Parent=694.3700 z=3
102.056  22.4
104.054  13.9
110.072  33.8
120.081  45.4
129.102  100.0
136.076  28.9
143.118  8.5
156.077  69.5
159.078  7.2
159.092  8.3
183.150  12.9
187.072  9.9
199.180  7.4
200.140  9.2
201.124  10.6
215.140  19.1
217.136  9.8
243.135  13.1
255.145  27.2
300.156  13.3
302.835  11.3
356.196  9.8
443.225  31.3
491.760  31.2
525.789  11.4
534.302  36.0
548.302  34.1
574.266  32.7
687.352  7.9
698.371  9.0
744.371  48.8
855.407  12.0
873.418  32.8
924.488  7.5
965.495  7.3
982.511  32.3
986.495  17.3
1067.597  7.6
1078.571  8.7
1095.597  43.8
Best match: AKVIHDNFGIIEGLMSTVH
Confidence: almost certain
Mods: none
Elemental formula: C93H149N25O27S
Precursor mass error: +5.1 ppm
Matched intensity: 72%
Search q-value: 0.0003
Fragment assignments:
- 156.077: y1 +H
- 255.145: y2 +V
- 356.196: y3 +T
- 443.225: y4 +S
- 574.266: y5 +M
- 687.352: y6 +L
- 744.371: y7 +G
- 873.418: y8 +E
- 986.495: y9 +I
- 200.140: b2 +AK
- 982.511: b9
- 491.760: b9^2
- 1095.597: b10 +I
- 548.302: b10^2
- 855.407: y8-H2O
- 965.495: b9-NH3
- 1078.571: b10-NH3
- 1067.597: a10
- 159.078: internal EG-CO
- 187.072: internal EG
- 201.124: internal TV
- 215.140: internal IE-CO
- 243.135: internal IE
- 300.156: internal IEG
- 102.056: imm. E
- 104.054: imm. M
- 110.072: imm. H
- 120.081: imm. F

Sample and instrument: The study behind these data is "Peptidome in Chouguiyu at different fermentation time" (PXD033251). In terms of species, the sample is from Siniperca chuatsi. Conditions of this sample: material: fermented fish (Chouguiyu); treatment: spontaneous fermentation; time: 8 days fermentation; extract: peptide extract (0.01 M HCl, ethanol deproteinised). A protease was not used on the sample before the peptides were measured. Fragmentation was carried out by HCD, with Q Exactive HF as the instrument.